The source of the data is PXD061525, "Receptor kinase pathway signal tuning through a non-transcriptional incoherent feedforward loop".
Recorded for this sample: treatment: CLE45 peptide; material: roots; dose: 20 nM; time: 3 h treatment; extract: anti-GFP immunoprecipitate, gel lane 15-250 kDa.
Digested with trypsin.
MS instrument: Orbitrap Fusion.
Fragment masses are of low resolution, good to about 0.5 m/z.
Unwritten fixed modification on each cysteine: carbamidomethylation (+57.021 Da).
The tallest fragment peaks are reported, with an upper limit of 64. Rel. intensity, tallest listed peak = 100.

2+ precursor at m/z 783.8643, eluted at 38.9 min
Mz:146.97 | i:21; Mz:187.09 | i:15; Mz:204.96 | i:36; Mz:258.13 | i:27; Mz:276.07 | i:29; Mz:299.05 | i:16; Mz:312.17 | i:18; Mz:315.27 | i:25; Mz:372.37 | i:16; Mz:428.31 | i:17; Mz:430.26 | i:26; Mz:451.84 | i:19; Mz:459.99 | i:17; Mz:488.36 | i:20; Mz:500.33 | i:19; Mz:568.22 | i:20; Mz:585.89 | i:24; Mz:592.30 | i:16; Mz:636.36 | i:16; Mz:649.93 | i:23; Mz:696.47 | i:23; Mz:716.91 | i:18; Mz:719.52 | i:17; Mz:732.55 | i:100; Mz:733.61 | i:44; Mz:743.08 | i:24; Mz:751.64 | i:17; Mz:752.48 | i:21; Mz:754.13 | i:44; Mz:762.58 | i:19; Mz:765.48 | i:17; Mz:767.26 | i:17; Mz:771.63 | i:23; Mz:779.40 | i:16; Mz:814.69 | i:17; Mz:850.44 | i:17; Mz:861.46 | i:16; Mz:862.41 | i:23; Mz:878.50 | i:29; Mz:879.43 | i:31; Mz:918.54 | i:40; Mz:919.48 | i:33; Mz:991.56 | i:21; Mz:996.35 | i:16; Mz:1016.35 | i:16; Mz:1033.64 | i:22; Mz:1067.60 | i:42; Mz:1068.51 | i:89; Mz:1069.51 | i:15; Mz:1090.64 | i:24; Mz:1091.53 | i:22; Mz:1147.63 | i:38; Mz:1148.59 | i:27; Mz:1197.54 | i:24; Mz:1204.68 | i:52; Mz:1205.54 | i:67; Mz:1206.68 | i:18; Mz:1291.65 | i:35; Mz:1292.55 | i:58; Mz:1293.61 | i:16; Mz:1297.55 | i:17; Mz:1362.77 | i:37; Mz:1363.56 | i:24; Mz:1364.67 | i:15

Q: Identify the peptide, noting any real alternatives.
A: GM(ox)ASGGGDGEPFLVTR
Match confidence: confident
Next best: none close

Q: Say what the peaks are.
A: b2-H2O+ (187.09), b2+ (204.96), b3-H2O+ (258.13), b3+ (276.07), y8++ (459.99), y4+ (488.36), y6+ (732.55), y6+ 13C (733.61), y7+ (861.46), y8+ (918.54), y9+ (1033.64), y10+ (1090.64), y11+ (1147.63), y11+ 13C (1148.59), y12+ (1204.68), y13+ (1291.65), y14+ (1362.77)